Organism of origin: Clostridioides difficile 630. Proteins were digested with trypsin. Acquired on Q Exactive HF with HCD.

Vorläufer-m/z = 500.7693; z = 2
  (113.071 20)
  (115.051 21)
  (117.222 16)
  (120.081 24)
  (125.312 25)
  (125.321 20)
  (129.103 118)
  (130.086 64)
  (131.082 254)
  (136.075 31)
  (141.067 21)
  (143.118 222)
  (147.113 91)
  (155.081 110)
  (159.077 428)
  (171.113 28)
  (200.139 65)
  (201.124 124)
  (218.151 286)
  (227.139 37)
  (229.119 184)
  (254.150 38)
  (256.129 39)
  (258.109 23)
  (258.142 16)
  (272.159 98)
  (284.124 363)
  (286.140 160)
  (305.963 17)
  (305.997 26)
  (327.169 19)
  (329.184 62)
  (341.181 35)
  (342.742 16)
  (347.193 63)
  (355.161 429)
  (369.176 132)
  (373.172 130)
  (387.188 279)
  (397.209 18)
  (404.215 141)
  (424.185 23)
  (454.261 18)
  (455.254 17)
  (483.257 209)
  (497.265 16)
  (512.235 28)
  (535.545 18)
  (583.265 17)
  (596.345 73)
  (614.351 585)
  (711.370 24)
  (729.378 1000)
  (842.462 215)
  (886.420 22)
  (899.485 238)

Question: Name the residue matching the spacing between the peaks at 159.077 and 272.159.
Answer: The gap equals 113.082 and corresponds to leucine or isoleucine (L/I), which has a residue mass of 113.084.

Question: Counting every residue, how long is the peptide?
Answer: It has 10 residues.

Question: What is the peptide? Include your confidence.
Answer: TGIDLPGEAK
Confidence in the match: very strong, 98%
Competing matches: -

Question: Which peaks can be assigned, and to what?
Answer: 129.103 is y1-H2O, 130.086 is y1-NH3, 131.082 is a2, 141.067 is b2-H2O, 143.118 is int(GI-CO), 147.113 is y1, 155.081 is int(PG), 159.077 is b2, 171.113 is int(GI), 200.139 is y2-H2O, 201.124 is y2-NH3, 218.151 is y2, 229.119 is int(ID), 254.150 is b3-H2O, 258.109 is int(GEA), 272.159 is b3, 284.124 is int(PGE), 286.140 is int(GID), 329.184 is y3-H2O, 347.193 is y3, 355.161 is int(PGEA), 369.176 is b4-H2O, 387.188 is b4, 397.209 is int(LPGE), 404.215 is y4, 483.257 is y5-H2O, 596.345 is y6-H2O, 614.351 is y6, 711.370 is y7-H2O, 729.378 is y7, 842.462 is y8, 899.485 is y9

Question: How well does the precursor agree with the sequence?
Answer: By calculation the m/z is 500.7691, which means an error of +0.4 ppm.